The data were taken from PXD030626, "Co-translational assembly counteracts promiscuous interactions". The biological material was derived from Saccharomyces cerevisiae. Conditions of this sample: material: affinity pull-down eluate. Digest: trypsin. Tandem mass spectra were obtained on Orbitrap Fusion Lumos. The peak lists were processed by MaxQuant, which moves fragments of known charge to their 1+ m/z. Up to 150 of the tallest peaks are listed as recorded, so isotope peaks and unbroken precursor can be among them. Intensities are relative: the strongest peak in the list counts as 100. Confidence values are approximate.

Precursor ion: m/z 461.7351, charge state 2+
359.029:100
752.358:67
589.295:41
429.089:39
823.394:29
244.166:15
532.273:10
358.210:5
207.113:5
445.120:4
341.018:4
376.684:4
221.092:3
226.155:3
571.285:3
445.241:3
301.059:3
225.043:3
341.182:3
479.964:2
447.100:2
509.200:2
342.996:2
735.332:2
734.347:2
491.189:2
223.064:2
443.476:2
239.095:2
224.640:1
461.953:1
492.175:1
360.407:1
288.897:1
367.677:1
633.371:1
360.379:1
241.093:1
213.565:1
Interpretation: VAYGSSNPK
Reliability: 0.99
PTMs: none; Calculated mass: 921.4556 Da; Explained intensity: 51%; Bond coverage: 7 of 8; Protein: Acetyl-CoA carboxylase (ACC1, Q00955); Position in protein: 1055-1063; Protein's organism: Saccharomyces cerevisiae; Precursor neutral mass: 921.456 Da
Ion assignments:
y2: 244.17
y3: 358.21
y4: 445.24
y5: 532.27
y6: 589.30
y7: 752.36
y7++: 376.68
y8: 823.39
y2-H2O: 226.16
y3-NH3: 341.18
y6-H2O: 571.29
y7-H2O: 734.35
y7-NH3: 735.33
y7-H2O++: 367.68
int(YG): 221.09